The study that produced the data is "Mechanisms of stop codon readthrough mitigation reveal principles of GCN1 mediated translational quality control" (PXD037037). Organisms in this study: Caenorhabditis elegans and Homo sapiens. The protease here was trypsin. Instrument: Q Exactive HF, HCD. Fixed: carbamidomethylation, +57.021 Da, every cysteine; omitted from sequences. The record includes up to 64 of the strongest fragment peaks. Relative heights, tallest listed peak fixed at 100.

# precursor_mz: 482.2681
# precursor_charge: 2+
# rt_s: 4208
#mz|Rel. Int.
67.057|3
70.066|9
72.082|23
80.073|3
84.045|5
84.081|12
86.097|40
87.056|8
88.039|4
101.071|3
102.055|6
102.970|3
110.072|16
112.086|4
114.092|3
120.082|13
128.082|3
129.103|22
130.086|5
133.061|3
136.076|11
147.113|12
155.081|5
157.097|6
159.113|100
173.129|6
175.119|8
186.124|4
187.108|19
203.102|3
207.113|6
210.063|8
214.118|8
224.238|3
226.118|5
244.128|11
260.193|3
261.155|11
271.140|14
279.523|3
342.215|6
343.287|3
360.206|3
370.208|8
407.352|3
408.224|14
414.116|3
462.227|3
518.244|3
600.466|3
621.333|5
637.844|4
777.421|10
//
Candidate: SVGVNVFNK
Reliability: almost certain, 99%
Close rivals: none in contention
Elemental formula: C43H70N12O13; Precursor mass error: +3.2 ppm; Explained intensity: 62%; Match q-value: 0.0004; Taxon: Caenorhabditis elegans; Observed mass: 962.522 Da; Stretches of unproven order: S1-V2, N5-V6
Fragment assignments: immonium V (72.082), immonium K-17 (84.081), immonium N (87.056), immonium F (120.082), y(1)-18 (129.103), y(1)-17 (130.086), y(1) (147.113), int. VG (157.097), a(2) (159.113), int. VN-28 (186.124), b(2) (187.108), int. VN (214.118), b(3)-18 (226.118), b(3) (244.128), y(2) (261.155), int. GVN (271.140), int. VGVN (370.208), y(3) (408.224), y(5) (621.333), y(7) (777.421)